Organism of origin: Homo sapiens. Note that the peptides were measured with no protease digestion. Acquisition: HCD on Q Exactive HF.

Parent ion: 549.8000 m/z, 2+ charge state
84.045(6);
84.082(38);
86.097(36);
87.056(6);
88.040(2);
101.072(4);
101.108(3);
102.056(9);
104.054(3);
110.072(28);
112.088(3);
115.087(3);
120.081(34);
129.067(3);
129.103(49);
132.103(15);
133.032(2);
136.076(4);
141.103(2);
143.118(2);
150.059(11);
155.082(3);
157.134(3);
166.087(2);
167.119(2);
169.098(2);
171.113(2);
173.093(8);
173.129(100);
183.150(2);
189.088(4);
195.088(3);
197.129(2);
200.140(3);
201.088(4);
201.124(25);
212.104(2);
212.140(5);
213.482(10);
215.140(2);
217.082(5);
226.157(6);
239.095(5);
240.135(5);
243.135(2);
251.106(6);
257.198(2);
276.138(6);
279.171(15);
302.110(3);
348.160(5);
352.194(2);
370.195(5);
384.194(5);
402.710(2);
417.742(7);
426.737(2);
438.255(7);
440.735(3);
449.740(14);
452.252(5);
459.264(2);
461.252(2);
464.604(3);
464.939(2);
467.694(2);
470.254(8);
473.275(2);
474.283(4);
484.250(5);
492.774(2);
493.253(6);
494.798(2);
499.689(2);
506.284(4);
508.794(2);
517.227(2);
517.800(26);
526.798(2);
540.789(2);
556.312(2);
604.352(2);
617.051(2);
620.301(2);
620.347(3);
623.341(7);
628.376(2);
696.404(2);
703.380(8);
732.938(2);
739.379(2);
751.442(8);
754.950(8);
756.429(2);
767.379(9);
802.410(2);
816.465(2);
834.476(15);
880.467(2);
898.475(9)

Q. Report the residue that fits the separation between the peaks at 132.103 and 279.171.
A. A residue mass of 147.068, that of phenylalanine (F), matches the observed gap of 147.068.

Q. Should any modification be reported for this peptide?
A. Yes, specifically oxidation on M3.

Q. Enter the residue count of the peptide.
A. 9 residues long.

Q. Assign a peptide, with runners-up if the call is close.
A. SIM(+15.99)KKSEFL
Chance of being right: 0.99

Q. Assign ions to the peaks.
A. 173.129 -> a(2); 84.082 -> K-NH3 immonium; 86.097 -> L/I immonium; 120.081 -> F immonium; 517.800 -> prec-CH4SO^2; 201.124 -> b(2); 279.171 -> y(2); 834.476 -> y(7)-CH4SO; 132.103 -> y(1); 449.740 -> y(7)^2; 102.056 -> E immonium; 898.475 -> y(7); 751.442 -> y(6); 623.341 -> y(5); 417.742 -> y(7)-CH4SO^2; 84.045 -> E-H2O immonium; 348.160 -> b(3); 484.250 -> b(8)^2; 506.284 -> y(8)^2; 474.283 -> y(8)-CH4SO^2; 104.054 -> M immonium; 440.735 -> y(7)-H2O^2; 101.108 -> K immonium; 604.352 -> b(5); 540.789 -> prec-H2O^2; 473.275 -> int(KKSE); 802.410 -> b(7)-H2O; 756.429 -> b(7)-CH4SO; 880.467 -> y(7)-H2O

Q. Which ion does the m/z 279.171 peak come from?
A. For m/z 279.171, the assignment is y(2): the last 2 residues (FL), charge 1+.

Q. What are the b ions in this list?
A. b2, b3, b5 and b8.

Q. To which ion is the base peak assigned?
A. Ion a(2) is the peak at m/z 173.129: the first 2 residues (SI), charge 1+, minus CO.

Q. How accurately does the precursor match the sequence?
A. m/z calculated: 549.7968. Resulting error: +5.8 ppm.